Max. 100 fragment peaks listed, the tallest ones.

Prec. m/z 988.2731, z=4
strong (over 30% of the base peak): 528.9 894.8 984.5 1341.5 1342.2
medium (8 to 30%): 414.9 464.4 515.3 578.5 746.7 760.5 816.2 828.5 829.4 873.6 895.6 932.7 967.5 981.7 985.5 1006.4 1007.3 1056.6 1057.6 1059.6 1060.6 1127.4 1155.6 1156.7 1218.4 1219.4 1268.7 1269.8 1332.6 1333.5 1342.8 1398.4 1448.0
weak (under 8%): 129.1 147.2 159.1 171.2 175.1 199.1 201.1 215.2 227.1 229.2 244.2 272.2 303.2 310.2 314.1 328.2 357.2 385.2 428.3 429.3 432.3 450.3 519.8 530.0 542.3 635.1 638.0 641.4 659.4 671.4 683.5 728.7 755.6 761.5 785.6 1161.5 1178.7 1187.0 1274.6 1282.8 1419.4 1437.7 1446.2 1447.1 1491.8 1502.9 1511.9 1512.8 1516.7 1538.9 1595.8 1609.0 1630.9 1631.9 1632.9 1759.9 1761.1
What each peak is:
m/z 1341.5: y22²⁺
m/z 528.9: b10²⁺
m/z 894.8: y22³⁺
m/z 1056.6: b10
m/z 1268.7: b12
m/z 1155.6: b11
m/z 578.5: b11²⁺
m/z 1057.6: b10 iso1
m/z 760.5: y6
m/z 1156.7: b11 iso1
m/z 828.5: b8
m/z 515.3: b5
m/z 1006.4: y16²⁺
m/z 1059.6: y8
m/z 1269.8: b12 iso1
m/z 414.9: b8²⁺
m/z 464.4: b9²⁺
m/z 873.6: y7
m/z 1127.4: y18²⁺
m/z 816.2: y13²⁺
m/z 761.5: y6 iso1
m/z 159.1: imm W
m/z 635.1: b12²⁺
m/z 659.4: y5
m/z 641.4: y5-H2O
m/z 683.5: b13²⁺
m/z 1630.9: y13
m/z 432.3: y3
m/z 303.2: y2
m/z 1631.9: y13 iso1
m/z 357.2: b7²⁺
m/z 385.2: b4-NH3
m/z 147.2: y1
m/z 1595.8: b15
Hits:
1) TRGSIPTDVEVLPTETEIHNEPFLTLWLTQVERK selected as M+1 [unlikely, 35%]
2) TRGSIPTDVEVLPTETEIHN[Deamidated]EPFLTLWLTQVERK [unlikely, 35%]
The extra dalton could be deamidation or an isotope peak.

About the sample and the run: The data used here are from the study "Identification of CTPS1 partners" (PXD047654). Organism of origin: Homo sapiens. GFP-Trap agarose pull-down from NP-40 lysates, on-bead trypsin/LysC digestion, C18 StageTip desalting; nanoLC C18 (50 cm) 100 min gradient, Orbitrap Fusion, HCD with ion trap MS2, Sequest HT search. The digestion used trypsin. Data were collected with HCD fragmentation on Orbitrap Fusion. The fragment scans are low resolution (about ±0.5 m/z).